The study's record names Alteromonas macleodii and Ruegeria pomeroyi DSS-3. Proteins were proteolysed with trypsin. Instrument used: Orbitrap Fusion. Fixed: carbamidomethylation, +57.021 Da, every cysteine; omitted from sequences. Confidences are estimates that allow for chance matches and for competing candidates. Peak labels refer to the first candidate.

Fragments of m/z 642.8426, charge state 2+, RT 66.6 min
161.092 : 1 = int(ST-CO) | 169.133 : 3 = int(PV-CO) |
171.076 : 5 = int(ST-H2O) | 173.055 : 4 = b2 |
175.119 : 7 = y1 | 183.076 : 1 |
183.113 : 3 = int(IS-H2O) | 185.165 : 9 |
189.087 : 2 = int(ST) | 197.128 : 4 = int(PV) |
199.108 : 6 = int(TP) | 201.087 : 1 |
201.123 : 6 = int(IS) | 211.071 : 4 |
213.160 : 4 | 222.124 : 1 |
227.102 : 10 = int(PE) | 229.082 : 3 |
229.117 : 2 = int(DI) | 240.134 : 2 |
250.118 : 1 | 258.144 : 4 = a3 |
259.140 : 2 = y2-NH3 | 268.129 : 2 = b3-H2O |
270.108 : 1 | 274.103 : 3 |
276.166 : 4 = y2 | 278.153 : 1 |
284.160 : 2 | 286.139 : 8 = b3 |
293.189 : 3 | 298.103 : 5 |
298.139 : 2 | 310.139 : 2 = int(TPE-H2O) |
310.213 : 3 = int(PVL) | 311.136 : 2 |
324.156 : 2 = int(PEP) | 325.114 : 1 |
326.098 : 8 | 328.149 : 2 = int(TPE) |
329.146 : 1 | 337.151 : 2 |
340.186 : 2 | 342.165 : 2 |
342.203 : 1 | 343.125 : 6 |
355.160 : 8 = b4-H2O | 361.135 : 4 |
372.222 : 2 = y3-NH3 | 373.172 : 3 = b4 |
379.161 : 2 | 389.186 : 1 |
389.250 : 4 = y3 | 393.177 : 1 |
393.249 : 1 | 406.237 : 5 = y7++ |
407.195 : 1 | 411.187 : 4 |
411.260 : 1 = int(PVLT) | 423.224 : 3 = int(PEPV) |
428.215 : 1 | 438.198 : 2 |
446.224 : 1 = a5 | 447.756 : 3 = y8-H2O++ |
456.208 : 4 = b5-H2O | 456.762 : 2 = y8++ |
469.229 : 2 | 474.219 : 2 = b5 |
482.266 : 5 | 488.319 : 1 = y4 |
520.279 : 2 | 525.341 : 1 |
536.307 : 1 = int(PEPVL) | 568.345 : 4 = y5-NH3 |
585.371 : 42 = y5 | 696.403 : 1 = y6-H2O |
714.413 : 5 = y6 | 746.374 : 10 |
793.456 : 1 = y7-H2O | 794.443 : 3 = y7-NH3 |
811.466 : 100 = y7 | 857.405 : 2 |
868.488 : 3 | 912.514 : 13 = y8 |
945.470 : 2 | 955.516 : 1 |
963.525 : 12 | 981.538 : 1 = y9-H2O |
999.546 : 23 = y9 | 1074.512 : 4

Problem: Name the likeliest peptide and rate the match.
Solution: GDISTPEPVLTR
Match confidence: high
Other candidates: none
Probably mixed in: LVEAQPEIEMK/2 at m/z 643.84, with 213.160 (b2), 278.153 (y2), 342.203 (b3), 407.195 (y3), 520.279 (y4), 746.374 (y6), 945.470 (y8), 1074.512 (y9)